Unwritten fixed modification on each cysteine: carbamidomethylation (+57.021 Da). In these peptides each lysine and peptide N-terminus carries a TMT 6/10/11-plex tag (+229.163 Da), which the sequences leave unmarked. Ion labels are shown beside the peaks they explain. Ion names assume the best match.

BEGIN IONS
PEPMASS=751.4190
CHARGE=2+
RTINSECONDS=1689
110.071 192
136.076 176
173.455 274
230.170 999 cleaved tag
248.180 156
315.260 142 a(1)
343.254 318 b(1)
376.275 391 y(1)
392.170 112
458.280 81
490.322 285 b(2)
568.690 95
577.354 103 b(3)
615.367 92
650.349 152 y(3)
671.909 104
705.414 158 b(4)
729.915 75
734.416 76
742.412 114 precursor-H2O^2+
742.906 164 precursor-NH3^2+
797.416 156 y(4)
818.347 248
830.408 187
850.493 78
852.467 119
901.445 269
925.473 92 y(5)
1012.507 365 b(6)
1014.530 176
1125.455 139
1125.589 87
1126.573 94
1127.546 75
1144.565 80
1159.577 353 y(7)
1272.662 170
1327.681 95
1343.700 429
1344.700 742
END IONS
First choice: LFSQFCNK 99%
Modifications: only the fixed ones | Monoisotopic mass: 1500.8165 Da | Bond coverage: 7 of 7 | Protein match: Protein-lysine N-trimethyltransferase SMYD5 (SMYD5, Q6GMV2) | Location: 189-196 | Protein's organism: Homo sapiens | Neutral mass: 1500.823 Da | Order taken from the database: none

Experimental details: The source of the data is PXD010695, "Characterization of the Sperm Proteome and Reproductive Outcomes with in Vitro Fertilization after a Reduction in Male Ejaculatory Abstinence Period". The sample under study is from Homo sapiens. Sample details: material: sperm from semen; clinical group: normal. Digestion enzyme: trypsin. Precursors were fragmented using HCD; instrument: Orbitrap Fusion.